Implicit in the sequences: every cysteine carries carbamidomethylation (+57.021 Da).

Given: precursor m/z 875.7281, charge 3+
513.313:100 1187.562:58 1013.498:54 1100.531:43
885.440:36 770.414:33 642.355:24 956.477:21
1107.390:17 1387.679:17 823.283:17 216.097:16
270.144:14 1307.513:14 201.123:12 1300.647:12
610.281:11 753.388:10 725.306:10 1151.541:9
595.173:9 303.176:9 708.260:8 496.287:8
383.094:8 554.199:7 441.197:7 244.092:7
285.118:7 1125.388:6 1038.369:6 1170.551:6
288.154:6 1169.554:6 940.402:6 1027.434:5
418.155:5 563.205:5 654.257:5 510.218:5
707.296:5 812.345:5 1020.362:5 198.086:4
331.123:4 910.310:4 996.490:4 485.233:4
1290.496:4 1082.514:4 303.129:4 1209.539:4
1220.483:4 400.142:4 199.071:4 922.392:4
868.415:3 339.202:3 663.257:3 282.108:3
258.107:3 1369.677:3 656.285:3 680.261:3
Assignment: TNS[Phospho]PDLDSQSLSLSSGADQEPLQR - 99%
Mods: phosphorylation on S3
Chemical formula: C103H170N31O47P
Calculated monoisotopic mass: 2624.1603 Da
Precursor error: +0.8 ppm
Matched intensity: 90%
Bonds covered: 18 of 23
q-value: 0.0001
Measured neutral mass: 2624.162 Da
Annotated peaks: 513.313 is y4, 1187.562 is y11, 1013.498 is y9, 1100.531 is y10, 885.440 is y7, 770.414 is y6, 642.355 is y5, 956.477 is y8, 1107.390 is b10-H2O, 1387.679 is y13, 823.283 is b7, 216.097 is b2, 270.144 is internal SLS-H2O, 1307.513 is b12-H2O, 201.123 is internal SL, 1300.647 is y12, 610.281 is b6-H3PO4, 753.388 is y6-NH3, 725.306 is b7-H3PO4, 595.173 is b5, 303.176 is y2, 708.260 is b6, 496.287 is y4-NH3, 383.094 is b3, 441.197 is internal PDLD, 244.092 is internal DQ, 285.118 is b3-H3PO4, 1038.369 is b9, 1170.551 is y11-H2O 13C, 288.154 is internal SLS, 1169.554 is y11-H2O, 940.402 is b9-H3PO4, 1027.434 is b10-H3PO4, 418.155 is internal DSQS, 812.345 is b8-H3PO4, 1020.362 is b9-H2O, 198.086 is b2-H2O, 331.123 is internal DSQ, 910.310 is b8, 1082.514 is y10-H2O, 303.129 is internal SQS, 1220.483 is b11-H2O, 199.071 is b2-NH3, 868.415 is y7-NH3, 339.202 is internal PLQ, 258.107 is internal QE, 1369.677 is y13-H2O, 656.285 is internal PDLDSQ, 680.261 is a6

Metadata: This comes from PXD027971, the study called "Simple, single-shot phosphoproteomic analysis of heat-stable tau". Species listed for the study: Macaca mulatta and Rattus norvegicus. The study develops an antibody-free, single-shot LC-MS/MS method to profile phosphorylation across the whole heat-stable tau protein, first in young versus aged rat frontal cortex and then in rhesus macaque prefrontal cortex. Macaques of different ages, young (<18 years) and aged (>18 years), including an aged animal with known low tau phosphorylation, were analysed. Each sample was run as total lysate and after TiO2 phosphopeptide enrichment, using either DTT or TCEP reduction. The protease here was trypsin. Spectra from Q Exactive.